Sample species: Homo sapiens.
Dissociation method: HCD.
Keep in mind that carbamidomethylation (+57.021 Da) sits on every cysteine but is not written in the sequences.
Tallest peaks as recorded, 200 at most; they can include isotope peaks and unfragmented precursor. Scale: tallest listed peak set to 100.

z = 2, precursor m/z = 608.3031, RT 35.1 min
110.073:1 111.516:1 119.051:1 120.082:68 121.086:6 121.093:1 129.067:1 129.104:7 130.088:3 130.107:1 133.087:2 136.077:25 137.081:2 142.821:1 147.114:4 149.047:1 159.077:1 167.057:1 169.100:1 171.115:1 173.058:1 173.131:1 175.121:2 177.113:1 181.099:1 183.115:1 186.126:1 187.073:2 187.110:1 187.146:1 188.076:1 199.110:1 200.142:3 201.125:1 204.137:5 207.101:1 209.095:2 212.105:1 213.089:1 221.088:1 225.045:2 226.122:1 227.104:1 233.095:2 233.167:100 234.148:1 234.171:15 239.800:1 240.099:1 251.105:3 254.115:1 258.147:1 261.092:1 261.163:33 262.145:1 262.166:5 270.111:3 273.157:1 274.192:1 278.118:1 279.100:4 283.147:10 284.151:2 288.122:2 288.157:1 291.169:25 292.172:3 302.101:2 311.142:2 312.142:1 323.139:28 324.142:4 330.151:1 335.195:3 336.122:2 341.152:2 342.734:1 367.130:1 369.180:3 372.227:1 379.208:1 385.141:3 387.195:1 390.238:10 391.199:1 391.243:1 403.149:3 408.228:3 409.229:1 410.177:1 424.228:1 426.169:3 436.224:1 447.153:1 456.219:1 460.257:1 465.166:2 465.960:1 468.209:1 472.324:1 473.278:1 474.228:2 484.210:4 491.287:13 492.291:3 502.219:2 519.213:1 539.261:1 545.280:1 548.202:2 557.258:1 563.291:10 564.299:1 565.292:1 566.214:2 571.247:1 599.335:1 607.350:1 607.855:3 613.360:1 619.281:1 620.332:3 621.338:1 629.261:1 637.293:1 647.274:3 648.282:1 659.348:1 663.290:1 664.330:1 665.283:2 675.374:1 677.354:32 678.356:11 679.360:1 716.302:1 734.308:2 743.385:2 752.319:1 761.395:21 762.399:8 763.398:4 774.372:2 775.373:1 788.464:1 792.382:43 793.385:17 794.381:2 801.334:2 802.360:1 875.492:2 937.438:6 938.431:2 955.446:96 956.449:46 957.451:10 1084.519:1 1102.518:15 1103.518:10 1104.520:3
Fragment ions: 233.167 [a2], 955.446 [y9], 120.082 [F immonium], 956.449 [y9 isotope], 792.382 [y8], 261.163 [b2], 677.354 [y7], 136.077 [Y immonium], 291.169 [y3], 793.385 [y8 isotope], 1102.518 [y10], 234.171 [a2 isotope], 491.287 [y5], 678.356 [y7 isotope], 957.451 [y9 2nd isotope], 1103.518 [y10 isotope], 390.238 [y4], 283.147 [internal FY-CO], 129.104 [y1-H2O], 937.438 [y9-H2O], 121.086 [F immonium isotope], 204.137 [y2], 262.166 [b2 isotope], 279.100 [internal YD], 147.114 [y1], 292.172 [y3 isotope], 270.111 [internal GET-H2O], 620.332 [y6], 492.291 [y5 isotope], 403.149 [internal DGET], 251.105 [internal YD-CO], 1104.520 [y10 2nd isotope], 426.169 [internal FYD], 130.088 [y1-NH3], 774.372 [y8-H2O], 302.101 [internal DGE], 288.122 [internal GET], 311.142 [internal FY], 336.122 [internal YDG], 465.166 [internal YDGE], 137.081 [Y immonium isotope], 284.151 [internal FY-CO isotope], 187.073 [internal GE], 201.125 [internal TV], 679.360 [y7 2nd isotope], 391.243 [y4 isotope], 659.348 [y7-H2O], 183.115 [internal TV-H2O], 424.228 [b3], 173.131 [internal TV-CO], 621.338 [y6 isotope], 473.278 [y5-H2O], 775.373 [y8-H2O isotope], 186.126 [y2-H2O], 539.261 [b4], 387.195 [internal GETV], 372.227 [y4-H2O], 312.142 [internal FY isotope], 273.157 [y3-H2O], 187.110 [y2-NH3], 173.058 [internal DG], 288.157 [internal TVS], 159.077 [internal GE-CO], 188.076 [internal GE isotope], 130.107 [y1-H2O isotope]
Candidates: {"LFYDGETVSGK": "99%"}
Formula: C55H82N12O19 | Precursor mass error: +8.0 ppm | Share of listed intensity explained: 80% | Protein match: Vacuolar protein sorting-associated protein 26B (VPS26B, Q4G0F5) | Residues: 39-49 | Organism: Homo sapiens | Precursor neutral mass: 1214.592 Da